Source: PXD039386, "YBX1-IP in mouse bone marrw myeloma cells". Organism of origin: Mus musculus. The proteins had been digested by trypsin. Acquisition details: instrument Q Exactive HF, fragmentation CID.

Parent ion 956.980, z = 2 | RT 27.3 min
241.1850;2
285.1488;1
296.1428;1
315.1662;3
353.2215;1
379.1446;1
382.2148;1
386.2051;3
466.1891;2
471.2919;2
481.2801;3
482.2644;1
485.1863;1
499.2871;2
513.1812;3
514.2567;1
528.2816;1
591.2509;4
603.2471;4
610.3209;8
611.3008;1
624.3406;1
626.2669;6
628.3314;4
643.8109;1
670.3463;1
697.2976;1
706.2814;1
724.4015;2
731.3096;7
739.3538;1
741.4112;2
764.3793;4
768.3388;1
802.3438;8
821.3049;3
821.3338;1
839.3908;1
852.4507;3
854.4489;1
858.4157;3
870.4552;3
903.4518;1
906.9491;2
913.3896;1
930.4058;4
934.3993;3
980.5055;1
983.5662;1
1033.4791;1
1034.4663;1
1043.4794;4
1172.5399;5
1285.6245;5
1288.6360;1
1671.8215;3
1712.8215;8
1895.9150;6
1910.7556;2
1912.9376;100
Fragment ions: [(315.1662, "b(3)"), (386.2051, "b(4)"), (466.1891, "y(3)"), (471.2919, "a(5)"), (481.2801, "b(5)-H2O"), (482.2644, "b(5)-NH3"), (499.2871, "b(5)"), (603.2471, "y(4)"), (610.3209, "b(6)-H2O"), (611.3008, "b(6)-NH3"), (628.3314, "b(6)"), (731.3096, "y(5)"), (741.4112, "b(7)"), (764.3793, "y(12) 2+"), (802.3438, "y(6)"), (852.4507, "b(8)-H2O"), (870.4552, "b(8)"), (913.3896, "y(7)-NH3"), (930.4058, "y(7)"), (1043.4794, "y(8)"), (1172.5399, "y(9)"), (1285.6245, "y(10)"), (1712.8215, "y(14)"), (1912.9376, "parent")]
Call: TVNALEIELQAQHC[Carbamidomethyl]MR, probability 99%
Modified residues: carbamidomethylation on C14 | Elemental formula: C79H133N25O26S2 | Theoretical neutral mass: 1911.9295 Da | Explained intensity: 74% | Order taken from the database: T1-V2, C14-R16